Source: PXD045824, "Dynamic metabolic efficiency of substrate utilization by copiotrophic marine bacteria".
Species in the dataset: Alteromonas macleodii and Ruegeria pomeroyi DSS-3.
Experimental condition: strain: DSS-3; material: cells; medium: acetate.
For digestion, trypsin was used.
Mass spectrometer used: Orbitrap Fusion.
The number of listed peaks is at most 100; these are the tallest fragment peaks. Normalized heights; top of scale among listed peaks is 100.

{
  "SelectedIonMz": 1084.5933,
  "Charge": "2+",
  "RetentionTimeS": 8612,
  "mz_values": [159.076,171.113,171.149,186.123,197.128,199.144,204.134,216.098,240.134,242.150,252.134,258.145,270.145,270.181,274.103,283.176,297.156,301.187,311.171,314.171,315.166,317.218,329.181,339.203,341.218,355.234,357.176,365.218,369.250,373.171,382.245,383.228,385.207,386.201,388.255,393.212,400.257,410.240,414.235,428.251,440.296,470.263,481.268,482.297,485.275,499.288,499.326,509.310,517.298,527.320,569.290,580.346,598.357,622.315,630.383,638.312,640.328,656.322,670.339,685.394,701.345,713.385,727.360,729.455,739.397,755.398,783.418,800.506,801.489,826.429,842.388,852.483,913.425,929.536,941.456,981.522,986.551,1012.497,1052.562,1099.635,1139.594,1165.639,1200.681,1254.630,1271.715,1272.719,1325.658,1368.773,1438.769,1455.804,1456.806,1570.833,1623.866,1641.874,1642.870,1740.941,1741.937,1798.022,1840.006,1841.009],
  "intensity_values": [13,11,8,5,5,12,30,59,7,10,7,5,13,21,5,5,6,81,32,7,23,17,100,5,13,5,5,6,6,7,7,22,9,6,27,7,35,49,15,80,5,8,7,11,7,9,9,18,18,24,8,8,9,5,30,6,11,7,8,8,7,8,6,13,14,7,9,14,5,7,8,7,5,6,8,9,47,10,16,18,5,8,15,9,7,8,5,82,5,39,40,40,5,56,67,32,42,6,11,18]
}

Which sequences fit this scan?
SAGIVVADSPATLGEAVLEAIGK
ID confidence: near certain, 99%

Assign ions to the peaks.
159.076  b(2)
171.113  internal GI
171.149  internal VV-28
186.123  y(2)-18
199.144  internal VV
204.134  y(2)
216.098  b(3)
242.150  internal AGI
252.134  internal PAT-18
270.145  internal PAT
270.181  internal GIV
274.103  internal ADS
301.187  a(4)
311.171  b(4)-18
314.171  internal LEA
317.218  y(3)
329.181  b(4)
341.218  internal AGIV
357.176  internal SPAT
369.250  internal GIVV
373.171  internal VADS
383.228  internal PATL
385.207  internal VVAD
388.255  y(4)
400.257  a(5)
410.240  b(5)-18
428.251  b(5)
499.288  y(5)-18
499.326  a(6)
509.310  b(6)-18
517.298  y(5)
527.320  b(6)
569.290  internal PATLGE
580.346  b(7)-18
598.357  b(7)
630.383  y(6)
713.385  b(8)
729.455  y(7)
929.536  y(9)
986.551  y(10)
1099.635  y(11)
1200.681  y(12)
1271.715  y(13)
1272.719  y(13) 13C
1368.773  y(14)
1438.769  y(15)-17
1455.804  y(15)
1456.806  y(15) 13C
1570.833  y(16)
1623.866  y(17)-18
1641.874  y(17)
1642.870  y(17) 13C
1740.941  y(18)
1741.937  y(18) 13C
1840.006  y(19)
1841.009  y(19) 13C

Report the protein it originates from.
Succinate--CoA ligase [ADP-forming] subunit alpha (sucD, Q5LXC5, Ruegeria pomeroyi), residues 272 to 294.

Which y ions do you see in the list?
y2, y3, y4, y5, y6, y7, y9, y10, y11, y12, y13, y14, y15, y16, y17, y18 and y19.